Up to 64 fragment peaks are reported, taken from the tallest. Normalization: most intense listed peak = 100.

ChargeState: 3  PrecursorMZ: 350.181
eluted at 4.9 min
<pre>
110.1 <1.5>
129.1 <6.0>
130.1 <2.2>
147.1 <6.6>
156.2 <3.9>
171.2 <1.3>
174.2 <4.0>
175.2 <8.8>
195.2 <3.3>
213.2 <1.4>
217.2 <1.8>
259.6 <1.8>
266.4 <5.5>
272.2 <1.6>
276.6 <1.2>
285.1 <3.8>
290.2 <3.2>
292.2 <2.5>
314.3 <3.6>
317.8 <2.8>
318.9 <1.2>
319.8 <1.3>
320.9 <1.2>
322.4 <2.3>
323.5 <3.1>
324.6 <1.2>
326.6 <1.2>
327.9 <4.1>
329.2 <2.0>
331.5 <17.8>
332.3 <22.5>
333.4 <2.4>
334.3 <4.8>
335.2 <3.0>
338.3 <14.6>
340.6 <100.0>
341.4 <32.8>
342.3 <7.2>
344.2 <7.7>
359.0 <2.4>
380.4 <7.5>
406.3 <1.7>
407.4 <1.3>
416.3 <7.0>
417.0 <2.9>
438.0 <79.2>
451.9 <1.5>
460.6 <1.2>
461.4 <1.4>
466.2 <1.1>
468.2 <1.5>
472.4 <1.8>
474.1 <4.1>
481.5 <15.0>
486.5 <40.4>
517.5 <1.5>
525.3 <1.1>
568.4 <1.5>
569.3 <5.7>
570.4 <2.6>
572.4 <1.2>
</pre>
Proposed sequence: SSDVEAAKNK, very high, 98%
Formula: C42H73N13O18
Intensity explained: 26%
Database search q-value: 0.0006
Order not shown by the fragments: V4-E5, A6-K10
Ions assigned:
<pre>
110.1 <1.5> = none
129.1 <6.0> = y1-H2O
130.1 <2.2> = none
147.1 <6.6> = none
156.2 <3.9> = none
171.2 <1.3> = none
174.2 <4.0> = none
175.2 <8.8> = b2
195.2 <3.3> = none
213.2 <1.4> = none
217.2 <1.8> = none
259.6 <1.8> = none
266.4 <5.5> = y5^2
272.2 <1.6> = none
276.6 <1.2> = none
285.1 <3.8> = none
290.2 <3.2> = b3
292.2 <2.5> = none
314.3 <3.6> = none
317.8 <2.8> = none
318.9 <1.2> = none
319.8 <1.3> = none
320.9 <1.2> = none
322.4 <2.3> = none
323.5 <3.1> = none
324.6 <1.2> = none
326.6 <1.2> = none
327.9 <4.1> = none
329.2 <2.0> = none
331.5 <17.8> = none
332.3 <22.5> = none
333.4 <2.4> = none
334.3 <4.8> = none
335.2 <3.0> = none
338.3 <14.6> = none
340.6 <100.0> = none
341.4 <32.8> = none
342.3 <7.2> = none
344.2 <7.7> = none
359.0 <2.4> = none
380.4 <7.5> = y7^2
406.3 <1.7> = none
407.4 <1.3> = none
416.3 <7.0> = none
417.0 <2.9> = none
438.0 <79.2> = y8^2
451.9 <1.5> = none
460.6 <1.2> = none
461.4 <1.4> = none
466.2 <1.1> = none
468.2 <1.5> = none
472.4 <1.8> = none
474.1 <4.1> = none
481.5 <15.0> = y9^2
486.5 <40.4> = none
517.5 <1.5> = none
525.3 <1.1> = none
568.4 <1.5> = none
569.3 <5.7> = none
570.4 <2.6> = none
572.4 <1.2> = none
</pre>

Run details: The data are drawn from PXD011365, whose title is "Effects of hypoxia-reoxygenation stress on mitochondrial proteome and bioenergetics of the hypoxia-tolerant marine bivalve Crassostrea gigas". The analysed material came from Magallana gigas. Sample details: material: gill mitochondria. Digestion was done with trypsin. Spectra were acquired by CID fragmentation. Expect fragment mass errors of up to 0.5 m/z.